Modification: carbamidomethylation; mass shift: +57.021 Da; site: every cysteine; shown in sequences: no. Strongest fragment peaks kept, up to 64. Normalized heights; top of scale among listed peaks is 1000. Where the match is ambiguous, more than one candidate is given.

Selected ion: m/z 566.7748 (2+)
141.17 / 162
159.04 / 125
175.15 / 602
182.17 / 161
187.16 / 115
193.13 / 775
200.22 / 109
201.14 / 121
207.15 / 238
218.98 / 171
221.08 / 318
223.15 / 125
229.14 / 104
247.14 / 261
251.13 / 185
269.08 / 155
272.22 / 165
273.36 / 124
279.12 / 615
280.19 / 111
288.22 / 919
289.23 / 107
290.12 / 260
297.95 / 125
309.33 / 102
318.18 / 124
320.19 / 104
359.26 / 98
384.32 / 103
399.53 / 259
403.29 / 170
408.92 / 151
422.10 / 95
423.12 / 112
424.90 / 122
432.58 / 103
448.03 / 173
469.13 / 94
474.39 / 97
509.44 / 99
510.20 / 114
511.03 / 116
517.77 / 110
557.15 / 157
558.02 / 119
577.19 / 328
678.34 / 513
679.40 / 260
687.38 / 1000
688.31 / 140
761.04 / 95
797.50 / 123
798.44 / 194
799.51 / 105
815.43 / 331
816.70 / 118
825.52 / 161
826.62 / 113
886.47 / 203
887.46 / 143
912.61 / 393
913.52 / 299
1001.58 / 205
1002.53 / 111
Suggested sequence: MN[Deamidated]AQGNLDLR, 99%
PTMs: deamidation on N2
Calculated monoisotopic mass: 1131.5343 Da
Cleavages seen: 7 of 9
Source protein: Supervillin (SVIL, O95425)
Location: 1023-1032
Order taken from the database: G5-L7
Fragment assignments: y1 175.15, b2-18 229.14, b2 247.14, y2 288.22, a3 290.12, b3 318.18, y3 403.29, y6 687.38, y6 M+1 688.31, y7-17 798.44, y7-17 M+1 799.51, y7 815.43, y8 886.47, y8 M+1 887.46, y9 1001.58, y9 M+1 1002.53

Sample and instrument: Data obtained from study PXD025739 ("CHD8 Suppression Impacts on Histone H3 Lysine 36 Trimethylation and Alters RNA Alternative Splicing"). The biological material was derived from Homo sapiens. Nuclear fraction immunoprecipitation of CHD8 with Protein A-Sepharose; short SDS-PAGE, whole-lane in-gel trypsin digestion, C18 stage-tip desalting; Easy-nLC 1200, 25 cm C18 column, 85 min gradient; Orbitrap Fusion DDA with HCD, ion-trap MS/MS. Experimental condition: strain: iPSC-derived neural progenitor line GM8330-8; material: nuclear fraction; treatment: CHD8 immunoprecipitation (antibody NB100-60418, C-terminal); extract: co-immunoprecipitate, in-gel trypsin digest. The digesting enzyme was trypsin. The instrument was Orbitrap Fusion, and the fragmentation method was HCD. MS2 resolution: low (0.5 m/z tolerance).